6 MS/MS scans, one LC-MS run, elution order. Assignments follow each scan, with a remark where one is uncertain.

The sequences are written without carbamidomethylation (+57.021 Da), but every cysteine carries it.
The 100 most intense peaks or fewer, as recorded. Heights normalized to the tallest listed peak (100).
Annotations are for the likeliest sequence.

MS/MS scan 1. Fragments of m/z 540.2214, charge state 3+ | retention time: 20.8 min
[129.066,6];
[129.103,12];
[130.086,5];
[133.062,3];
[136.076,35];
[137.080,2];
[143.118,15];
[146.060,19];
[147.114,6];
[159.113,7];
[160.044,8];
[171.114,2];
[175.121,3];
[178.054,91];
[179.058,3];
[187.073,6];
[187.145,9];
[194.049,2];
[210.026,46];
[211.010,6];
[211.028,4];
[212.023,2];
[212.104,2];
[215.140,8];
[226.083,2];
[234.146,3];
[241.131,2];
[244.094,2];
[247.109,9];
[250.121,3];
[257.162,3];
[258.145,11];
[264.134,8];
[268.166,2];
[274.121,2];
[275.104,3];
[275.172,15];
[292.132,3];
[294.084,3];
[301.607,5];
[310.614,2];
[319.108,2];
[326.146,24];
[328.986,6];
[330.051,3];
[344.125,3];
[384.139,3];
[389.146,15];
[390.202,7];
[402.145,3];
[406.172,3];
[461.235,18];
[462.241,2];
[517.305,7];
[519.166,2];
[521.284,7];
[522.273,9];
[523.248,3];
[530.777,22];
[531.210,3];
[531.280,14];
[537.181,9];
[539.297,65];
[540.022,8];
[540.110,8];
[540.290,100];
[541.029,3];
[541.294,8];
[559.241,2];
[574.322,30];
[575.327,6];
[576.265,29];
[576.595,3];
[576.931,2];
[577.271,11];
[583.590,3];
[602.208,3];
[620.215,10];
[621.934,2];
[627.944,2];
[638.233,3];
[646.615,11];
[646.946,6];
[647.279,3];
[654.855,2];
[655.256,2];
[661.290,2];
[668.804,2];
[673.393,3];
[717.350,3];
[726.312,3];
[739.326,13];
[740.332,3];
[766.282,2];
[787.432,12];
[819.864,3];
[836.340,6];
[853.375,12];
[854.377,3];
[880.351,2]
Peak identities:
y1 +K	147.114
y2 +Q	275.172
y3 +D	390.202
y4 +A	461.235
y5 +D	576.265
y6 +Y	739.326
y7 +N	853.375
b4	537.181
b5 +T	638.233
b6 +Q	766.282
y1-18	129.103
y1-17	130.086
y2-18	257.162
y2-17	258.145
y5-17	559.241
y7-17	836.340
b4-18	519.166
b5-18	620.215
int CGT	319.108
int QNY	406.172
imm Y	136.076
imm Y iso1	137.080
y4 iso1	462.241
y5 iso1	577.271
y6 iso1	740.332
y7 iso1	854.377
What it could be:
* W[Dioxidation]CGTTQNYDADQK (prob. 0.90)
Theoretical neutral mass: 1617.6365 Da
Error: +3.6 ppm
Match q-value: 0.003
Observed mass: 1617.642 Da
Residues whose order the peaks leave open: W1-T4

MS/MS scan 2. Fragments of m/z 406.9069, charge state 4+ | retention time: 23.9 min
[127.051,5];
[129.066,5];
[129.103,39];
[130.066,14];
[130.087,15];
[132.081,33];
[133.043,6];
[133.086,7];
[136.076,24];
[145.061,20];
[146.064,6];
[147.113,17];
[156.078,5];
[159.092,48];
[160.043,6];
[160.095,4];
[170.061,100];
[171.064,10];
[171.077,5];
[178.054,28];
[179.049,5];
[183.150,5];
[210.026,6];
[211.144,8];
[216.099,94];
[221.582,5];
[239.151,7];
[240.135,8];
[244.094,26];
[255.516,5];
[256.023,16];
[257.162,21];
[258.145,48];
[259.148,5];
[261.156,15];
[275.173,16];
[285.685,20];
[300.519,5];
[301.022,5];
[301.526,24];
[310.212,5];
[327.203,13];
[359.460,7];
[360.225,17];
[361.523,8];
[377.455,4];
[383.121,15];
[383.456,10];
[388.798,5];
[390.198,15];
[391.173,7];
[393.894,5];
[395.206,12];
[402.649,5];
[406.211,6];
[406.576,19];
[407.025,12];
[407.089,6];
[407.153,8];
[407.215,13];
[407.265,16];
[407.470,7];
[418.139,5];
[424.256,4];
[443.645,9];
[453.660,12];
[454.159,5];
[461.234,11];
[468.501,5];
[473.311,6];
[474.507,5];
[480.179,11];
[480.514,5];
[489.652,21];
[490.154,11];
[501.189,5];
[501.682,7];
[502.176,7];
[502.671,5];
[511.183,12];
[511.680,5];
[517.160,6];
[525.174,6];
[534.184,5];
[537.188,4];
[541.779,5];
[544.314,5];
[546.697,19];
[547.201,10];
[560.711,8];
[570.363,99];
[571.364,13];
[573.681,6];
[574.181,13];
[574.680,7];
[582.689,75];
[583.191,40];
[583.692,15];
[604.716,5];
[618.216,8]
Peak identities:
y1 +K	147.113
y2 +Q	275.173
y3 +D	390.198
y4 +A	461.234
y9(2+)	560.711
y1-18	129.103
y1-17	130.087
y2-18	257.162
y2-17	258.145
y8-18(2+)	501.189
y8-17(2+)	501.682
precursor-17(4+)	402.649
imm C(cam)	133.043
imm Y	136.076
imm W	159.092
imm W iso1	160.095
y2-17 iso1	259.148
What it could be:
* WCGTTQNYDADQK and a calcium ion in place of two protons (+37.947 Da), position not fixed by the fragments (prob. 0.75)
Observed mass: 1623.598 Da

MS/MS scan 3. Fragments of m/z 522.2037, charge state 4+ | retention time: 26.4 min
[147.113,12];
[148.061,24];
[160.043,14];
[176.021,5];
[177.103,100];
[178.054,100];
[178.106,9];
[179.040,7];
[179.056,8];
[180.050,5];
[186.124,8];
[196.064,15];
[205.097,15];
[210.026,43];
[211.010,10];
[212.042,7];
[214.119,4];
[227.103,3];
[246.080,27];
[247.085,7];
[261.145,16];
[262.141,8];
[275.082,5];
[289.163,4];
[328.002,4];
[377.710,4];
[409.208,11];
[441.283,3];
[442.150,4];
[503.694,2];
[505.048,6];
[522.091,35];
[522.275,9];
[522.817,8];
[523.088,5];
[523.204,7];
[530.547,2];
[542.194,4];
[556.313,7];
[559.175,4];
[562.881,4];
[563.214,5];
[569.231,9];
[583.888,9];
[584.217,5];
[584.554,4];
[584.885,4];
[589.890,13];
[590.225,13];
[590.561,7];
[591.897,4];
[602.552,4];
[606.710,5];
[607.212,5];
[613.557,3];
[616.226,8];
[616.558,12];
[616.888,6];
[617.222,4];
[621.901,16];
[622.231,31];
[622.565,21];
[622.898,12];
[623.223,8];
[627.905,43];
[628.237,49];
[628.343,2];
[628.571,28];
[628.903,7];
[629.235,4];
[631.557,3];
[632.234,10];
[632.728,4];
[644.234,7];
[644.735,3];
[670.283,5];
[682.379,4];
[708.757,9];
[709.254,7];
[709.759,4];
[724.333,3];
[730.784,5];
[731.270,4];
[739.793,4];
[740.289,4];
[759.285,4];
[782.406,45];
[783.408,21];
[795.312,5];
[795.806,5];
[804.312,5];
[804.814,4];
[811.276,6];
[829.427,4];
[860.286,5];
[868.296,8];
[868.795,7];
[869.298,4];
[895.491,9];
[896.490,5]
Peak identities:
y1 +K	147.113
y2 +D	262.141
y3 +F	409.208
y4 +C	569.231
y5 +T	670.283
y10(2+)	632.234
y12(2+) +SK	739.793
y13(2+) +E	804.312
y14(3+) +C	589.890
y15(3+) +N	627.905
b2 +GF	205.097
b11(2+)	644.234
b12(2+) +E	708.757
b13(2+) +T	759.285
y10-18(2+)	623.223
y12-18(2+)	730.784
y12-17(2+)	731.270
y13-18(2+)	795.312
a2	177.103
a2 iso1	178.106
y14(3+) iso1	590.225
y14(3+) iso2	590.561
y15(3+) iso1	628.237
y15(3+) iso2	628.571
y15(3+) iso3	628.903
b11(2+) iso1	644.735
b12(2+) iso1	709.254
b12(2+) iso2	709.759
y12(2+) iso1	740.289
y13(2+) iso1	804.814
What it could be:
* GFNCESKPEAEETCFDK + a calcium ion in place of two protons (+37.947 Da) (site open) (prob. 0.90)
Observed mass: 2084.786 Da

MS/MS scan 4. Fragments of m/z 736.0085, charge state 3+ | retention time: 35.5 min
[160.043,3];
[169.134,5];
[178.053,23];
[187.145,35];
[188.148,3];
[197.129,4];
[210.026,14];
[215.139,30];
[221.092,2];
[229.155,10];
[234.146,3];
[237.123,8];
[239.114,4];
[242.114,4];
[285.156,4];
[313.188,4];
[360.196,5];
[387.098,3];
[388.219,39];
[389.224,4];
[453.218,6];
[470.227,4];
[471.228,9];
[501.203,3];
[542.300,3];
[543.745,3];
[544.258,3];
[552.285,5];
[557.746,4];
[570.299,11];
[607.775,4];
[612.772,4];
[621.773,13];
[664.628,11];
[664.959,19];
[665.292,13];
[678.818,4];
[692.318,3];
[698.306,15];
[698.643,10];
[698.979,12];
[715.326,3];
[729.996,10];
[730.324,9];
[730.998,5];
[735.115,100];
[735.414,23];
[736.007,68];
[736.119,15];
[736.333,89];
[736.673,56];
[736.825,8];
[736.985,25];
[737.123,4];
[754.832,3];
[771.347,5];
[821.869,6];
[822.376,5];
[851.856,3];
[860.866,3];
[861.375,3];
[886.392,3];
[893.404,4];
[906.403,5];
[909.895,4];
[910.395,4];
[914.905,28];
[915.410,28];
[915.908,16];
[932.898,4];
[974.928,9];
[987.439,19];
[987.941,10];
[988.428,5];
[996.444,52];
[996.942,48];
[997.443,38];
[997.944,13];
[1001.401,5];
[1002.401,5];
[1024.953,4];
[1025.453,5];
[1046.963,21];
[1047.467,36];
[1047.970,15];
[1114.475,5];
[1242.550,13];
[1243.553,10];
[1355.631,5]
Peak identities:
y2 +SK	234.146
y4 +PG	388.219
y15(2+)	771.347
y16(2+) +T	821.869
y17(2+) +E	886.392
y18(2+) +G	914.905
y19(2+) +Y	996.444
y19(3+)	664.628
y20(2+) +T	1046.963
b2 +IT	215.139
b9	893.404
y18-17(2+)	906.403
y19-18(2+)	987.439
b2-18	197.129
b3-18	360.196
a2	187.145
precursor-18(3+)	729.996
precursor(3+)	736.007
int YG	221.092
int PGS	242.114
a2 iso1	188.148
y4 iso1	389.224
y19(3+) iso1	664.959
y19(3+) iso2	665.292
precursor-18(3+) iso1	730.324
y16(2+) iso1	822.376
y18(2+) iso1	915.410
y18(2+) iso2	915.908
y19-18(2+) iso1	987.941
y19(2+) iso1	996.942
y19(2+) iso2	997.443
y19(2+) iso3	997.944
y20(2+) iso1	1047.467
y20(2+) iso2	1047.970
What it could be:
* ITYGETGGNSPVQEFTVPGSK plus a potassium ion in place of a proton (+37.956 Da), site not determined (prob. 0.40)
Observed mass: 2205.004 Da

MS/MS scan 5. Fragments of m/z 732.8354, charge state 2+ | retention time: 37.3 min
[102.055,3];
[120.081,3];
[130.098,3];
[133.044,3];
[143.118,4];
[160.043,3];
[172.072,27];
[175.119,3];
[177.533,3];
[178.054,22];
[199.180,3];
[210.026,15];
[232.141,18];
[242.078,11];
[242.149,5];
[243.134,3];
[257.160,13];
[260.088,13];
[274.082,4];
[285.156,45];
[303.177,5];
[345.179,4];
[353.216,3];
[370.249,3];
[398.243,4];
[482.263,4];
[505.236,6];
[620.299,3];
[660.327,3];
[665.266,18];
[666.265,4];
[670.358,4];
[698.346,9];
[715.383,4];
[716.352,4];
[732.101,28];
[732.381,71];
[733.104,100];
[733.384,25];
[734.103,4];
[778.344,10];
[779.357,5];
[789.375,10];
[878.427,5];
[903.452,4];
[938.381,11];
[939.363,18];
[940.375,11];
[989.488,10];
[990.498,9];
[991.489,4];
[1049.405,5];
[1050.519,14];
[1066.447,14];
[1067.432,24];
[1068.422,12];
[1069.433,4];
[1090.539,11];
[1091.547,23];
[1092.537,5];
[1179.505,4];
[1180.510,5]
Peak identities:
y1 +R	175.119
y2 +G	232.141
y5 +TGN[Deamidated]	505.236
y6 +C	665.266
y7 +I	778.344
y8 +C	938.381
y9 +Q[Deamidated]	1067.432
y10 +L	1180.510
b2 +GN	172.072
b3 +L	285.156
b4 +L	398.243
y9-18	1049.405
a3	257.160
int LQ[Deamidated]	243.134
imm C(cam)	133.044
y6 iso1	666.265
What it could be:
* GNLLQ[Deamidated]CICTGN[Deamidated]GR (prob. 0.99)
Theoretical neutral mass: 1463.6497 Da
Error: +4.5 ppm
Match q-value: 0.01
Observed mass: 1463.656 Da
Residues whose order the peaks leave open: G1-N2, T9-N11

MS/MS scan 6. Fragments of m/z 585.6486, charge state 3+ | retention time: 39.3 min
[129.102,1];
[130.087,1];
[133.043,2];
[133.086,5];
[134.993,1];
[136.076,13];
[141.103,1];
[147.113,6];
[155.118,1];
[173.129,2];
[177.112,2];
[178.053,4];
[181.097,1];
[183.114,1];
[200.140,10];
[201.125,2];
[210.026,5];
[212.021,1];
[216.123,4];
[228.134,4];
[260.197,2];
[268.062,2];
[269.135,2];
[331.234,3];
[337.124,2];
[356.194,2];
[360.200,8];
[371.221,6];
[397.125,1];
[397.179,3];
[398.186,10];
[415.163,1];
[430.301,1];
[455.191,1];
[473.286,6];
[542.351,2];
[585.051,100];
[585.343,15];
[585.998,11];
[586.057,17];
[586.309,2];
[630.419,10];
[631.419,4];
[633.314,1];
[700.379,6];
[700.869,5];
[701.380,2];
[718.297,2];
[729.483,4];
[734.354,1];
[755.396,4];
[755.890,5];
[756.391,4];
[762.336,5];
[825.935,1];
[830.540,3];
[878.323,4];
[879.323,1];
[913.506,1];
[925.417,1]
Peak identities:
y1 +K	147.113
y2 +I	260.197
y3 +A	331.234
y4 +V	430.301
y6 +SL	630.419
y7 +V	729.483
y8 +T	830.540
y13(2+)	700.379
b2 +NL	228.134
b3 +Q	356.194
b7	762.336
b8 +Y	925.417
y1-18	129.102
y1-17	130.087
y14-18(2+)	755.396
y14-17(2+)	755.890
a2	200.140
int TV-28	173.129
int TV-18	183.114
int TV	201.125
imm Y	136.076
y6 iso1	631.419
y14-17(2+) iso1	756.391
What it could be:
* NLQPASEYTVSLVAIK with a sodium ion in place of a proton (+21.982 Da) (unlocalised) (prob. 0.90)
Observed mass: 1753.924 Da

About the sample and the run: Biological source: Homo sapiens. The study asks whether fibronectin fibril formation starts with an enzyme-dependent step before force transmission, namely fibronectin oxidation by lysyl oxidase family members. Mass spectrometry was used to detect oxidation of lysine residues on fibronectin. Enzymatic digestion was performed using trypsin. Peptides were fragmented with HCD.